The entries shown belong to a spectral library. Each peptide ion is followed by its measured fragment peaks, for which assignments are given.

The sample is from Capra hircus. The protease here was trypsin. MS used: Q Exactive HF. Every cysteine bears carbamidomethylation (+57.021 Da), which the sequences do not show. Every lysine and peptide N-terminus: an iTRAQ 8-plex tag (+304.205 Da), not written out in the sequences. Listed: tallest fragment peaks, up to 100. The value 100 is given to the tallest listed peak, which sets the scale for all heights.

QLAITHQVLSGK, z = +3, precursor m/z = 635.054
101.071 11 imm(Q)
102.055 3
103.907 3
110.071 100 imm(H)
129.102 3
136.075 5
141.093 7
143.106 3
144.405 3
145.100 13
147.109 16
149.116 5
155.093 6
159.104 9
163.111 8
165.117 7
175.119 6
200.141 4
201.182 27
203.183 23
205.190 8
211.120 6 internal-TH-CO
219.193 17
221.193 14
223.201 7
227.434 7
233.129 3
239.114 4 internal-TH
249.098 3
266.125 10 internal-HQ
273.680 5
300.692 3
305.210 11 whole tag
309.196 3
314.178 11
323.218 3
367.171 4 internal-THQ
370.717 6
416.272 4
418.291 6
433.266 24 b1
434.261 4
436.232 8
451.320 16 y1
475.790 5 b6-H2O²⁺
484.794 7 b6²⁺
493.307 20
508.334 10 y2
528.308 3 y7-NH3²⁺
534.829 3
536.824 3 y7²⁺
546.350 17 b2
548.825 16 b7²⁺
595.368 15 y3
617.391 26 b3
708.449 12 y4
730.474 20 b4
734.407 8
787.506 5
807.524 9 y5
813.513 18 b5-H2O
824.959 3
831.522 13 b5
968.575 4 b6
Certainty: 0.99

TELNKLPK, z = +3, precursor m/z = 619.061
101.071 7
102.055 7 imm(E)
110.072 32
136.076 14
139.087 15
141.092 30
141.105 8
143.110 11
145.101 29
147.109 43
149.117 12
153.108 7
157.097 11
159.105 21
163.097 5
163.112 28
165.118 12
167.109 4
169.134 6
170.102 4
171.309 4
171.332 8
171.504 4
175.119 12
187.127 6
188.112 9
190.153 6
201.183 100
202.181 5
203.184 84
205.191 25
219.193 55
221.195 39
223.201 17
227.424 4
231.098 5
274.688 8 y2²⁺
282.173 5
284.181 6
305.209 30 whole tag
323.219 11
330.186 5
362.226 10
363.235 7
388.249 13
404.276 5
406.257 11 b1
418.289 6
419.252 5
451.316 35 y1
461.301 14
490.302 7
491.289 11
507.308 9 a2
517.293 6 b2-H2O
530.351 5
533.323 4
534.324 8
535.297 27 b2
547.360 13
548.367 76 y2
562.331 18
574.364 4
583.867 10
591.366 5
597.866 15 b5²⁺
640.409 7
648.383 15 b3
654.409 9 b6²⁺
660.429 6
661.456 8 y3
706.440 5
707.441 5
744.418 5 b4-H2O
761.446 9
762.427 28 b4
763.447 6
775.980 8
776.476 11
779.455 14
823.975 6
890.520 18
976.544 9
985.604 7
1003.626 6
1577.636 5
Certainty: 0.99